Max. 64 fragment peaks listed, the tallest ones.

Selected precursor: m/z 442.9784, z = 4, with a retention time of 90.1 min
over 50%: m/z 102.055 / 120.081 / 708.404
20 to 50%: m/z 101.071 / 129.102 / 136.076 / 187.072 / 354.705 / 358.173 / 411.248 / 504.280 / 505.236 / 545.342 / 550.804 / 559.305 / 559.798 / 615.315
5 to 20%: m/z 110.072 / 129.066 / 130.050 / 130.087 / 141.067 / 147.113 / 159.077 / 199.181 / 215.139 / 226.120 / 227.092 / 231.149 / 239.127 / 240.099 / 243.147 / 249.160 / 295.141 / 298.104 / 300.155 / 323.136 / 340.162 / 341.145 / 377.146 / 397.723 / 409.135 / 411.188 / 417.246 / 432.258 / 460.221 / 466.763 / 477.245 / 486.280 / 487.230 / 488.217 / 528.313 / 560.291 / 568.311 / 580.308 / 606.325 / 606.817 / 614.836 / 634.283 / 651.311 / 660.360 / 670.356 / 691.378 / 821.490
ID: KNDFEQGELYLREK
Reliability: very high, 99%
Error: +3.0 ppm
Source protein: Serine beta-lactamase-like protein LACTB, mitochondrial (LACTB, P83111)
Organism: Homo sapiens
Neutral mass: 1767.884 Da
Fragment ions:
- Imm-Q, 101.071
- Imm-E, 102.055
- Imm-F, 120.081
- y1-H2O, 129.102
- y1-NH3, 130.087
- Imm-Y, 136.076
- y1, 147.113
- int GE-CO, 159.077
- int GE, 187.072
- b2-NH3, 226.120
- b2, 243.147
- int GEL, 300.155
- b3-H2O, 340.162
- b3-NH3, 341.145
- y5++, 354.705
- b3, 358.173
- int NDF, 377.146
- y6++, 411.248
- y3, 432.258
- y7-H2O++, 466.763
- a4, 477.245
- b4-H2O, 487.230
- b4-NH3, 488.217
- y8++, 504.280
- b4, 505.236
- y4-NH3, 528.313
- y4, 545.342
- y9-H2O++, 559.305
- y9-NH3++, 559.798
- y9++, 568.311
- b5, 634.283
- y5-NH3, 691.378
- y5, 708.404
- y6, 821.490

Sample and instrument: The sample material stems from Homo sapiens. The enzyme used for digestion was trypsin. Fragmentation: HCD.